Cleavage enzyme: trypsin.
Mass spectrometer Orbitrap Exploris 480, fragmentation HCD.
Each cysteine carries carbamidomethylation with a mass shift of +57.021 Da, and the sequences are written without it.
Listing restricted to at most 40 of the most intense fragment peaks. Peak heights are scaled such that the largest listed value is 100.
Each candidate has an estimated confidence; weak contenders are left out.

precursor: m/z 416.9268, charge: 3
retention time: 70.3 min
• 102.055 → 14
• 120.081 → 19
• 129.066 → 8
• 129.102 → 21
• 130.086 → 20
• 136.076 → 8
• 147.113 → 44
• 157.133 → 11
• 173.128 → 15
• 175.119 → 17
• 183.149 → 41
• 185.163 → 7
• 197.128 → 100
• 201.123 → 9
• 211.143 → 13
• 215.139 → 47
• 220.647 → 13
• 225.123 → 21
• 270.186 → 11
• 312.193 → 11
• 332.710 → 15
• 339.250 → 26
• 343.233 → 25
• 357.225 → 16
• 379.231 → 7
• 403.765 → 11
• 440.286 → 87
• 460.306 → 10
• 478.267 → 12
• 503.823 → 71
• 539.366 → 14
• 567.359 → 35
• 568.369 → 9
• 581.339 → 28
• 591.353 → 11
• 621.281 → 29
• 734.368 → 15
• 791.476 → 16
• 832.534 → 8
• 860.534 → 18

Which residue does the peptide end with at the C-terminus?
Lysine, symbol K.

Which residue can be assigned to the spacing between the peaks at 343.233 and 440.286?
Difference 97.053, in line with proline (P) (residue mass 97.053).

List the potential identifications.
{"ELSIRPIPPVK": "near certain"}

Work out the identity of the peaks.
102.06 = a1, 129.10 = y1-H2O, 130.09 = y1-NH3, 147.11 = y1, 173.13 = LS-CO internal, 183.15 = PI-CO internal, 197.13 = PV internal, 201.12 = LS internal, 211.14 = PI internal, 215.14 = a2, 220.65 = y4++, 225.12 = b2-H2O, 343.23 = y3, 357.23 = SIR internal, 403.77 = y7++, 440.29 = y4, 460.31 = y8++, 503.82 = y9++, 581.34 = b5-H2O, 791.48 = b7-H2O

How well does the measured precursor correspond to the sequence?
Using the theoretical m/z of 416.9273, one obtains an error of -1.3 ppm.

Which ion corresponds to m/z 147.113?
The ion y1 accounts for m/z 147.113: the last residue (K), charge 1+.